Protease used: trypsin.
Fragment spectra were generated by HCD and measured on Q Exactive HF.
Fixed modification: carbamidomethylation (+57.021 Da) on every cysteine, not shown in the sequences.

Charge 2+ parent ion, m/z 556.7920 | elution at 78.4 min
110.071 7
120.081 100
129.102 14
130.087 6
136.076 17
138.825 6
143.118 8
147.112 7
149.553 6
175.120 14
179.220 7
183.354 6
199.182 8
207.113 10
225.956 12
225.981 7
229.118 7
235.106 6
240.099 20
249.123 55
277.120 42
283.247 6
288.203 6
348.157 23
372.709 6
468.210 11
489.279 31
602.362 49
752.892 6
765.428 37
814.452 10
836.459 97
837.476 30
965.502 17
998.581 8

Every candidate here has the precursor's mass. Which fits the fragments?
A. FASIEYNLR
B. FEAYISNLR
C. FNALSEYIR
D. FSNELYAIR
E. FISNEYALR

Candidate B: FEAYISNLR. The number of matched b and y ions is 3 for A, 9 for B, 3 for C, 4 for D and 3 for E.

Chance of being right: 99%
Peaks accounted for: 120.081 = imm F | 136.076 = imm Y | 175.120 = y1+ | 207.113 = int(AY-CO) | 235.106 = int(AY) | 249.123 = a2+ | 277.120 = b2+ | 288.203 = y2+ | 348.157 = b3+ | 489.279 = y4+ | 602.362 = y5+ | 765.428 = y6+ | 836.459 = y7+ | 965.502 = y8+